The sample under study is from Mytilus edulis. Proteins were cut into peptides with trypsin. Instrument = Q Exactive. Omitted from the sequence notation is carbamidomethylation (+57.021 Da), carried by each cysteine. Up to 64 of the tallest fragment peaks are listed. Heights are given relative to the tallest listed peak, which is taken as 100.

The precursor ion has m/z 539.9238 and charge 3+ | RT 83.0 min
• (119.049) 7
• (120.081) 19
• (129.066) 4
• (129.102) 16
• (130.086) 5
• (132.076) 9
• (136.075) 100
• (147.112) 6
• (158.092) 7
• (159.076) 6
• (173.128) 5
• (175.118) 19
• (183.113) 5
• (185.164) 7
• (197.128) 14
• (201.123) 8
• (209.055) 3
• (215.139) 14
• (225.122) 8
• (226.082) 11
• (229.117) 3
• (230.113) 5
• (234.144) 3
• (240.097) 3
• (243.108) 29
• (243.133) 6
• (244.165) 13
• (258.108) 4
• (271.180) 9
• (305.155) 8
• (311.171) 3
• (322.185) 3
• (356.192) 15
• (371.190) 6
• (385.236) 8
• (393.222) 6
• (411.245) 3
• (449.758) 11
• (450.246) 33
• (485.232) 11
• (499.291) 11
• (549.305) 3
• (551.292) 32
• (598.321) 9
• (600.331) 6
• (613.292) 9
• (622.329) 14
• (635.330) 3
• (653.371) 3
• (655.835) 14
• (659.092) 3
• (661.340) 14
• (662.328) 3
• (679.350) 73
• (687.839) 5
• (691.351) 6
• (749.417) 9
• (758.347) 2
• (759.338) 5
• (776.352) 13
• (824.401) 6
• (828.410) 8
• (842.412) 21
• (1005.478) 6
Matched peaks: y1 175.118, y2 322.185, y3 393.222, y4 450.246, y5 551.292, y6 622.329, y7 679.350, y8 842.412, y9 1005.478, b2 243.108, b3 356.192, b4 485.232, b5 613.292, b6 776.352, y1-NH3 158.092, y7-H2O 661.340, y7-NH3 662.328, y8-H2O 824.401, b2-NH3 226.082, b6-H2O 758.347, int. GA 129.066, int. TG 159.076, int. IE-CO 215.139, int. IE-H2O 225.122, int. GAT 230.113, int. EQ-H2O 240.097, int. IE 243.133, int. EQ 258.108, int. QIE 371.190, immonium F 120.081, immonium Y 136.075
Candidates: {"NQIEQYYGATGAFR": "almost certain, 99%"}
Mods: none
Theoretical neutral mass: 1616.7583 Da
Precursor error: -5.4 ppm
Matched intensity: 69%
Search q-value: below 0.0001
Protein: MFI2 (MEDL_31881, A0A8S3SAT8)
Location: 471-484
Neutral mass: 1616.750 Da
Order not fixed by the main ion series: N1-Q2